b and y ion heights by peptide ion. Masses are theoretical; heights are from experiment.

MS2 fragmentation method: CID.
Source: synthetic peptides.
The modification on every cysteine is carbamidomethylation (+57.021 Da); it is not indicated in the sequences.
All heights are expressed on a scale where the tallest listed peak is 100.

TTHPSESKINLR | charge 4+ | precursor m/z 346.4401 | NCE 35
170.584; 1 "b3++"
175.119; 6 "y1"
203.103; 1 "b2"
215.147; 1 "y5+++"
219.111; 1 "b4++"
244.157; 1 "y6+++"
258.169; 2 "y4++"
262.627; 1 "b5++"
287.171; 1 "y7+++"
288.203; 2 "y2"
290.143; 1 "b8+++"
316.182; 1 "y8+++"
322.216; 10 "y5++"
327.838; 9 "b9+++"
340.162; 17 "b3"
348.533; 3 "y9+++"
365.732; 15 "y6++"
365.852; 15 "b10+++"
394.219; 18 "y10+++"
402.246; 6 "y3"
403.547; 3 "b11+++"
427.902; 100 "y11+++"
430.253; 4 "y7++"
434.712; 1 "b8++"
437.214; 2 "b4"
473.769; 16 "y8++"
491.254; 1 "b9++"
515.330; 4 "y4"
522.296; 19 "y9++"
524.246; 1 "b5"
548.275; 1 "b10++"
590.825; 1 "y10++"
643.425; 1 "y5"
730.457; 1 "y6"
740.321; 1 "b7"

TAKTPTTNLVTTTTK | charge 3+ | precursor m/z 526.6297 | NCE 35
147.113; 1 "y1"
151.097; 1 "b3++"
173.092; 3 "b2"
175.108; 1 "y3++"
248.160; 1 "y2"
250.147; 1 "b5++"
276.155; 1 "y5++"
301.187; 3 "b3"
325.690; 4 "y6++"
349.208; 3 "y3"
351.195; 2 "b7++"
382.232; 4 "y7++"
402.235; 2 "b4"
408.217; 15 "b8++"
439.253; 8 "y8++"
450.256; 10 "y4"
464.759; 87 "b9++"
489.777; 5 "y9++"
499.287; 1 "b5"
514.293; 100 "b10++"
540.301; 1 "y10++"
551.304; 75 "y5"
564.817; 8 "b11++"
588.827; 2 "y11++"
600.335; 4 "b6"
615.340; 1 "b12++"
639.351; 3 "y12++"
650.372; 88 "y6"
665.864; 1 "b13++"
701.383; 6 "b7"
703.398; 19 "y13++"
716.388; 2 "b14++"
738.917; 3 "y14++"
763.456; 10 "y7"
815.426; 13 "b8"
877.499; 5 "y8"
928.510; 8 "b9"
978.547; 1 "y9"
1027.578; 1 "b10"
1079.594; 1 "y10"
1176.647; 1 "y11"
1229.674; 1 "b12"

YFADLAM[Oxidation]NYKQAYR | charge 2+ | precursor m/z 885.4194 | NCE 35
311.139; 16 "b2"
338.182; 16 "y2"
382.176; 8 "b3"
409.219; 33 "y3"
471.743; 2 "y7++"
497.203; 22 "b4"
537.278; 64 "y4"
545.261; 8 "y8++"
580.779; 8 "y9++"
610.287; 16 "b5"
617.284; 1 "b10++"
637.322; 100 "y10++"
665.373; 49 "y5"
681.313; 16 "b11++"
681.324; 16 "b6"
694.835; 40 "y11++"
716.832; 2 "b12++"
730.354; 65 "y12++"
803.888; 21 "y13++"
828.360; 43 "b7"
828.436; 43 "y6"
942.403; 67 "b8"
942.479; 67 "y7"
1089.515; 59 "y8"
1105.466; 12 "b9"
1160.552; 74 "y9"
1233.561; 9 "b10"
1273.636; 23 "y10"
1361.620; 11 "b11"
1388.663; 9 "y11"
1432.657; 8 "b12"
1459.700; 10 "y12"
1595.720; 14 "b13"
1606.768; 1 "y13"

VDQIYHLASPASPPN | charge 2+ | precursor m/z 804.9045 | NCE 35
230.114; 3 "y2"
327.166; 62 "y3"
343.161; 1 "b3"
414.198; 11 "y4"
435.229; 1 "b7++"
456.245; 1 "b4"
485.235; 1 "y5"
514.264; 1 "b9++"
562.790; 1 "b10++"
577.285; 1 "y11++"
582.288; 61 "y6"
598.309; 1 "b11++"
619.309; 2 "b5"
641.825; 1 "b12++"
669.320; 24 "y7"
690.351; 8 "b13++"
697.857; 1 "y13++"
738.878; 4 "b14++"
740.357; 3 "y8"
755.370; 1 "y14++"
756.367; 2 "b6"
853.441; 1 "y9"
869.452; 5 "b7"
940.489; 32 "b8"
990.500; 2 "y10"
1027.521; 80 "b9"
1124.573; 1 "b10"
1153.564; 3 "y11"
1195.611; 19 "b11"
1266.648; 2 "y12"
1282.643; 100 "b12"
1379.695; 1 "b13"
1476.748; 1 "b14"

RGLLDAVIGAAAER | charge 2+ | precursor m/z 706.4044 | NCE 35
214.130; 1 "b2"
304.162; 1 "y2"
327.214; 1 "b3"
344.193; 1 "y7++"
363.219; 1 "b7++"
375.199; 1 "y3"
419.761; 1 "b8++"
429.246; 1 "y9++"
440.298; 5 "b4"
446.236; 1 "y4"
448.272; 4 "b9++"
483.790; 8 "b10++"
517.273; 2 "y5"
519.309; 1 "b11++"
543.301; 1 "y11++"
554.827; 1 "b12++"
555.325; 70 "b5"
574.294; 6 "y6"
619.349; 1 "b13++"
626.362; 4 "b6"
628.354; 1 "y13++"
687.378; 5 "y7"
725.430; 8 "b7"
786.447; 5 "y8"
838.515; 8 "b8"
857.484; 100 "y9"
895.536; 5 "b9"
966.573; 7 "b10"
972.511; 8 "y10"
1037.610; 7 "b11"
1085.595; 2 "y11"
1108.647; 6 "b12"
1198.679; 2 "y12"
1237.690; 18 "b13"
1255.700; 11 "y13"

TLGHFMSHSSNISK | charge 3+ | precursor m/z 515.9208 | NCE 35
147.113; 1 "y1"
215.139; 7 "b2"
234.145; 2 "y2"
272.160; 1 "b3"
278.648; 1 "b5++"
318.172; 1 "y6++"
344.168; 1 "b6++"
347.229; 1 "y3"
386.701; 2 "y7++"
409.219; 1 "b4"
430.217; 2 "y8++"
456.213; 5 "b8++"
461.272; 1 "y4"
499.729; 5 "b9++"
543.245; 1 "b10++"
548.304; 2 "y5"
556.288; 1 "b5"
569.271; 9 "y10++"
600.267; 2 "b11++"
635.336; 12 "y6"
637.801; 6 "y11++"
666.312; 100 "y12++"
687.328; 1 "b6"
700.325; 10 "b13++"
722.854; 5 "y13++"
772.395; 2 "y7"
774.360; 1 "b7"
859.427; 2 "y8"
911.419; 1 "b8"
990.467; 2 "y9"
1137.536; 1 "y10"
1199.526; 1 "b11"